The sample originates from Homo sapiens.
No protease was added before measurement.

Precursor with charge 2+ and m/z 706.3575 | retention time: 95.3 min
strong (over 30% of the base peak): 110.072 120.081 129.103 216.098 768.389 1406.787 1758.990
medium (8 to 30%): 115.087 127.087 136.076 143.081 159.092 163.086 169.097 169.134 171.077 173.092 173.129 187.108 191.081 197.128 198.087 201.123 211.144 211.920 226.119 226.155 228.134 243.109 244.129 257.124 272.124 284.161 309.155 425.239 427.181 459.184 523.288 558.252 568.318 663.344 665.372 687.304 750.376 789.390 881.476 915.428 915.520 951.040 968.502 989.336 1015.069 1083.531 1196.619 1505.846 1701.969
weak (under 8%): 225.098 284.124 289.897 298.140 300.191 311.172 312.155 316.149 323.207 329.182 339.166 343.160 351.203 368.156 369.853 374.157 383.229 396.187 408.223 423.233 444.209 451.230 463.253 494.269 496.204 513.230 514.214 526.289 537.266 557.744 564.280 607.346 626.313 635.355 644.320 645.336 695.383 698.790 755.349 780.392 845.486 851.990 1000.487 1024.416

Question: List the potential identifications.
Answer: TNLDSLPLVDTHS 99%

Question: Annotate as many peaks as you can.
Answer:
y7	768.389
b2	216.098
immonium H	110.072
y10	1083.531
y4	459.184
internal PLVDTH	663.344
y8	881.476
y9	968.502
y2	243.109
y7-H2O	750.376
b4-NH3	427.181
b2-H2O	198.087
y11	1196.619
internal PLVD	425.239
y5	558.252
y2-H2O	225.098
internal LDS-H2O	298.140
b5-H2O	513.230
b3	329.182
b3-NH3	312.155
b4	444.209
b6	644.320
b6-H2O	626.313
b3-H2O	311.172
internal PLVDT	526.289
internal LDS	316.149
b5-NH3	514.214
internal NLD	343.160

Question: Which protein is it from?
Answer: Vimentin (VIM, P08670), residues 426 to 438.